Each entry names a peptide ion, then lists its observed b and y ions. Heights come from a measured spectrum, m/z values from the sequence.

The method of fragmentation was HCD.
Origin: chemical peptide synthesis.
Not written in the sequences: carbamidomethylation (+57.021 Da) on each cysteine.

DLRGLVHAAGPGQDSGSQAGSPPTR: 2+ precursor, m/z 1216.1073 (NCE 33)
  1387.708, 0.146 "b14"
  1272.681, 0.044 "b13"
  1159.534, 0.031 "y12"
  1158.594, 1.000 "y24^2"
  1102.052, 0.059 "y23^2"
  1044.507, 0.465 "y11"
  990.548, 0.035 "b10"
  957.475, 0.039 "y10"
  933.526, 0.065 "b9"
  889.414, 0.071 "y19^2"
  862.489, 0.052 "b8"
  791.452, 0.045 "b7"
  685.363, 0.025 "y7"
  654.393, 0.041 "b6"
  470.272, 0.154 "y4"
  385.219, 0.037 "b3"
  175.119, 0.079 "y1"

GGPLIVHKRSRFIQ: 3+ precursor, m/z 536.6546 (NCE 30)
  747.457, 0.201 "y12^2"
  698.930, 0.527 "y11^2"
  674.398, 0.006 "b7"
  650.362, 0.005 "y5"
  642.388, 1.000 "y10^2"
  585.846, 0.583 "y9^2"
  536.312, 0.266 "y8^2"
  467.783, 0.040 "y7^2"
  438.271, 0.034 "b5"
  403.735, 0.016 "y6^2"
  325.187, 0.084 "b4"
  260.160, 0.003 "y2"
  212.103, 0.159 "b3"
  147.076, 0.042 "y1"
  115.050, 0.029 "b2"

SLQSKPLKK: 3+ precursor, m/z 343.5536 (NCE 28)
  828.530, 0.031 "y7"
  700.472, 0.259 "y6"
  613.440, 0.146 "y5"
  485.345, 1.000 "y4"
  471.311, 0.147 "y8^2"
  414.769, 0.185 "y7^2"
  388.292, 0.132 "y3"
  350.739, 0.115 "y6^2"
  329.182, 0.060 "b3"
  307.223, 0.037 "y5^2"
  275.208, 0.328 "y2"
  243.176, 0.109 "y4^2"
  201.123, 0.323 "b2"
  147.113, 0.690 "y1"

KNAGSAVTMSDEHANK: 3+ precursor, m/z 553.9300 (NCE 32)
  1131.510, 0.034 "y10"
  1062.488, 0.018 "b11"
  1032.442, 0.506 "y9"
  931.394, 0.457 "y8"
  860.429, 0.026 "b9"
  800.353, 1.000 "y7"
  766.344, 0.032 "y15^2"
  757.339, 0.029 "b15^2"
  729.389, 0.326 "b8"
  713.321, 0.189 "y6"
  700.317, 0.077 "b14^2"
  673.804, 0.032 "y13^2"
  664.799, 0.061 "b13^2"
  628.341, 0.464 "b7"
  598.294, 0.166 "y5"
  566.259, 0.030 "y10^2"
  529.273, 0.684 "b6"
  516.724, 0.104 "y9^2"
  469.252, 0.214 "y4"
  466.201, 0.152 "y8^2"
  458.236, 0.072 "b5"
  400.680, 0.114 "y7^2"
  365.198, 0.118 "b8^2"
  332.193, 0.101 "y3"
  314.674, 0.024 "b7^2"
  265.140, 0.024 "b6^2"
  261.156, 0.104 "y2"
  243.145, 0.056 "b2"
  147.113, 0.115 "y1"

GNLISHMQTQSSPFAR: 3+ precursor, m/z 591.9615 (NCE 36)
  1152.547, 0.452 "y10"
  1021.506, 0.431 "y9"
  893.448, 0.421 "y8"
  792.400, 0.281 "y7"
  753.371, 0.063 "b7"
  688.822, 0.182 "y12^2"
  664.341, 1.000 "y6"
  645.306, 0.180 "y11^2"
  577.309, 0.525 "y5"
  490.277, 0.937 "y4"
  393.224, 0.193 "y3"
  285.156, 0.312 "b3"
  246.156, 0.076 "y2"
  245.642, 0.179 "y4^2"
  175.119, 0.487 "y1"
  172.072, 0.922 "b2"

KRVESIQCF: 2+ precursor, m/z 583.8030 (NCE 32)
  1038.504, 0.015 "y8"
  1001.520, 0.041 "b8"
  841.489, 1.000 "b7"
  713.430, 0.404 "b6"
  600.346, 0.098 "b5"
  513.314, 0.148 "b4"
  501.263, 0.125 "b8^2"
  454.175, 0.043 "y3"
  421.248, 0.154 "b7^2"
  357.219, 0.041 "b6^2"
  326.117, 0.646 "y2"
  285.203, 0.041 "b2"
  166.086, 0.206 "y1"

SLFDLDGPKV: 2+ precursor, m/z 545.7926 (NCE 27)
  1003.546, 0.009 "y9"
  973.499, 0.005 "b9"
  890.462, 1.000 "y8"
  748.351, 0.004 "b7"
  743.393, 0.280 "y7"
  691.330, 0.006 "b6"
  628.366, 0.118 "y6"
  576.303, 0.006 "b5"
  515.282, 0.084 "y5"
  502.277, 0.032 "y9^2"
  487.253, 0.002 "b9^2"
  463.219, 0.029 "b4"
  445.735, 0.153 "y8^2"
  400.255, 0.141 "y4"
  348.192, 0.038 "b3"
  343.234, 0.026 "y3"
  314.687, 0.002 "y6^2"
  246.181, 0.009 "y2"
  201.123, 0.445 "b2"
  118.086, 0.013 "y1"